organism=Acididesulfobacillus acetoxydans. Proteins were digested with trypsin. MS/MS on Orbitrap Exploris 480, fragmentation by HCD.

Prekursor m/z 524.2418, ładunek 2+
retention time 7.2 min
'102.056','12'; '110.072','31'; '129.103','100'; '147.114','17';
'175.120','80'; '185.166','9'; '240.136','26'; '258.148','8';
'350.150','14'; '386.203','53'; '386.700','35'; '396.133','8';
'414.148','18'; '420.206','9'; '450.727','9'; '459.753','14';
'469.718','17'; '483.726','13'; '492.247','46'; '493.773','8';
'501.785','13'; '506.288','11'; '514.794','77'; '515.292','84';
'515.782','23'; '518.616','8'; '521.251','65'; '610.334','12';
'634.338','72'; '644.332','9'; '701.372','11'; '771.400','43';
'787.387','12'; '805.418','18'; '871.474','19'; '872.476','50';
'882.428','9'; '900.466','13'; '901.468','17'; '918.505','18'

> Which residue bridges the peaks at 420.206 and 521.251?
The two peaks differ by 101.045; this matches threonine (T), residue mass 101.048.

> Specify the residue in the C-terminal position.
It is arginine (R).

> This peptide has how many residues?
8 residues long.

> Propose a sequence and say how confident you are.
{"M(+15.99)EHLTMNR": 0.99}

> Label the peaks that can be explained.
175.12	y1
634.34	y5
521.25	y4
386.20	y6++
492.25	parent-CH4SO++
771.40	y6
110.07	Imm-H
414.15	b3
350.15	b3-CH4SO
102.06	Imm-E
450.73	y7++
882.43	y7-H2O
420.21	y3
396.13	b3-H2O

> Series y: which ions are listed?
y1, y3, y4, y5, y6 and y7.

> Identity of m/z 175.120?
m/z 175.120 = y1; the last residue (R), charge 1+.